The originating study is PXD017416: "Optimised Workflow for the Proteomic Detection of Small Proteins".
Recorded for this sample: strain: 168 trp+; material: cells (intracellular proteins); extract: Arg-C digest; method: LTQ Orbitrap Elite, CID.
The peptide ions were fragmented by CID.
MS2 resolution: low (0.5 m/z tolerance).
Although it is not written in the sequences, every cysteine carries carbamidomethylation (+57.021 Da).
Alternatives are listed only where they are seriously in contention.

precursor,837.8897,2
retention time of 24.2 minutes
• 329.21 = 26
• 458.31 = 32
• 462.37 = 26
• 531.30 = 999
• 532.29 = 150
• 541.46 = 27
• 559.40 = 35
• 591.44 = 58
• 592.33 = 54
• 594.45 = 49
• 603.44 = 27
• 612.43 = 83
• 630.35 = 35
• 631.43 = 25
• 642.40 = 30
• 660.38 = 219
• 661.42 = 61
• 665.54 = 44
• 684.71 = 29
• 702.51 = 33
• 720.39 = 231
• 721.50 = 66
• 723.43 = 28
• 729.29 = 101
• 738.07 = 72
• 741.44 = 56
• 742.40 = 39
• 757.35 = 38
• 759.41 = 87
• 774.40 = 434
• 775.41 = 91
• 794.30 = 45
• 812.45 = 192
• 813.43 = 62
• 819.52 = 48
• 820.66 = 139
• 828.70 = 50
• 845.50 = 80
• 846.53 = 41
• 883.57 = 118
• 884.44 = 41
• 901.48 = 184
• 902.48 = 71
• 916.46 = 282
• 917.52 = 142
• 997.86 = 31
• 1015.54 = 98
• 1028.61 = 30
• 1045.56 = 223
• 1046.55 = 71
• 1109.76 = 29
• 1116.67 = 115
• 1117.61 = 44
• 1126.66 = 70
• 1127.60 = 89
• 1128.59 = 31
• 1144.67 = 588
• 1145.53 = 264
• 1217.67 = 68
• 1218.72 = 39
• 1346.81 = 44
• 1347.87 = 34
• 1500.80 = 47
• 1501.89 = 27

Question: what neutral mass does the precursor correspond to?
1673.765 Da = 2 × (m/z − 1.00728).

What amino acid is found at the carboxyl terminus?
Arginine, i.e. R.

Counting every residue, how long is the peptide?
Length: 15 residues.

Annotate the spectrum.
531.30 → y4
660.38 → y5 +E
774.40 → y6 +N
845.50 → y7 +A
916.46 → y8 +A
1045.56 → y9 +E
1116.67 → y10 +A
1217.67 → y11 +T
738.07 → y13²⁺ +QE
329.21 → b3 +SLQ
458.31 → b4 +E
559.40 → b5 +T
630.35 → b6 +A
759.41 → b7 +E
901.48 → b9 +AA
1015.54 → b10 +N
1144.67 → b11 +E
1500.80 → b14 +PMQ
642.40 → y5-H2O
757.35 → y6-NH3
541.46 → b5-H2O
612.43 → b6-H2O
741.44 → b7-H2O
812.45 → b8-H2O
883.57 → b9-H2O
1126.66 → b11-H2O
1127.60 → b11-NH3
532.29 → y4 M+1
661.42 → y5 M+1
775.41 → y6 M+1
846.53 → y7 M+1
902.48 → b9 M+1
917.52 → y8 M+1
1046.55 → y9 M+1
1117.61 → y10 M+1
1128.59 → b11-NH3 M+1
1145.53 → b11 M+1
1218.72 → y11 M+1
1501.89 → b14 M+1

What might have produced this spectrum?
- SLQETAEAANEPMQR - 99%

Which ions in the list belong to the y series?
y4, y5, y6, y7, y8, y9, y10, y11 and y13.

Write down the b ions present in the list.
b3, b4, b5, b6, b7, b9, b10, b11 and b14.